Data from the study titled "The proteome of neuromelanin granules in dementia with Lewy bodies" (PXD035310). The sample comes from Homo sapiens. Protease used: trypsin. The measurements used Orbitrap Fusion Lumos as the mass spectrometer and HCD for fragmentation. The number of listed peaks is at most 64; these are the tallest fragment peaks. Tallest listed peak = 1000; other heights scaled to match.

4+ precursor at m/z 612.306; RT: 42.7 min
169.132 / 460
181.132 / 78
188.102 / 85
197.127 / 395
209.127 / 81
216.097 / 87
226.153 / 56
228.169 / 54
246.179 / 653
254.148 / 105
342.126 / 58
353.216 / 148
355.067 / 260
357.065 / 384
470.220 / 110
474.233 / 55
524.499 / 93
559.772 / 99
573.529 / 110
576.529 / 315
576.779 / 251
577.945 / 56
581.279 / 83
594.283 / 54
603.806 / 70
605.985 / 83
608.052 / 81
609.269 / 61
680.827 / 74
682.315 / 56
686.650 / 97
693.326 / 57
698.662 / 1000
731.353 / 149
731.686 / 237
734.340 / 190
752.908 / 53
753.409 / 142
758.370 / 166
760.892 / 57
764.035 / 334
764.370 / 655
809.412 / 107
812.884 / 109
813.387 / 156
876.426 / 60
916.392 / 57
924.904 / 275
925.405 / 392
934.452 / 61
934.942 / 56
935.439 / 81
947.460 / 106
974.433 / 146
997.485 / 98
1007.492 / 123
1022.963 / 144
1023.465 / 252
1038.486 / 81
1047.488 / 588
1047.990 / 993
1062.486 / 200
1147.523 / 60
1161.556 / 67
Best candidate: [+57.0215]-VPVPEDKYTAQVDAEEKEDVK
Confidence: likely
Annotation: [(246.18, "y2+"), (876.43, "y7+"), (947.46, "y8+"), (474.23, "y8++"), (1062.49, "y9+"), (1161.56, "y10+"), (581.28, "y10++"), (680.83, "y12++"), (731.35, "y13++"), (812.88, "y14++"), (1047.49, "y18++"), (698.66, "y18+++"), (731.69, "y19+++"), (764.04, "y20+++"), (254.15, "b2+"), (353.22, "b3+"), (734.34, "b19+++"), (228.17, "y2-H2O+"), (1038.49, "y18-H2O++"), (226.15, "a2+"), (342.13, "int. PED"), (470.22, "int. PEDK"), (764.37, "y20+++ M+1"), (813.39, "y14++ M+1"), (1047.99, "y18++ M+1")]